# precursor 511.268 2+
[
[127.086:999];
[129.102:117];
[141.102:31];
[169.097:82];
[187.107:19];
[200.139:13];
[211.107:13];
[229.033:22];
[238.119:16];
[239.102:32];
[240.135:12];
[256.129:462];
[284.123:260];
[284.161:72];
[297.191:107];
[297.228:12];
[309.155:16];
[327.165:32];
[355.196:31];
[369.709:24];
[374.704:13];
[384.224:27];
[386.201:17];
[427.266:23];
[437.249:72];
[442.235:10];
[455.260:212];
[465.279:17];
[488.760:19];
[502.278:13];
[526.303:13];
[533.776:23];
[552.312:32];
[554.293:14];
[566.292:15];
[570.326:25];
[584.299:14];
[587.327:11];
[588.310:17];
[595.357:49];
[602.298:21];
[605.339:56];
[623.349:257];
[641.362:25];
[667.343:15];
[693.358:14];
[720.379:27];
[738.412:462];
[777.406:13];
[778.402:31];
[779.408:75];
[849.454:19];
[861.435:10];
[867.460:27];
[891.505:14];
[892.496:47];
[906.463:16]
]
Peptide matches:
* [Carbamidomethyl]-PEPAKSAPAP 85%
Mods: carbamidomethylation on the N-terminus
Formula: C45H72N12O15
Matched peaks: y2 (187.107) | y3 (284.161) | y4 (355.196) | y5 (442.235) | y6 (570.326) | y7 (641.362) | y8 (738.412) | y8++ (369.709) | y9 (867.460) | b2 (284.123) | b6 (667.343) | b9 (906.463) | y2-H2O (169.097) | y6-H2O (552.312) | y7-H2O (623.349) | y9-H2O (849.454) | b7-H2O (720.379) | a1 (127.086) | a2 (256.129) | internal-AK (200.139) | internal-APA (240.135) | internal-PAK (297.191) | internal-SAPA (327.165) | internal-PAKS (384.224) | internal-PAKSA (455.260)

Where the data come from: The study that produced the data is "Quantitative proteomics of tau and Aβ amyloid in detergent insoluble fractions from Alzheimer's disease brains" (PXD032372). The specimen is from Homo sapiens. Sample details: material: frontal cortex; clinical group: Alzheimer's disease. Enzyme: Lys-N. How were the spectra acquired? On Orbitrap Eclipse, using HCD.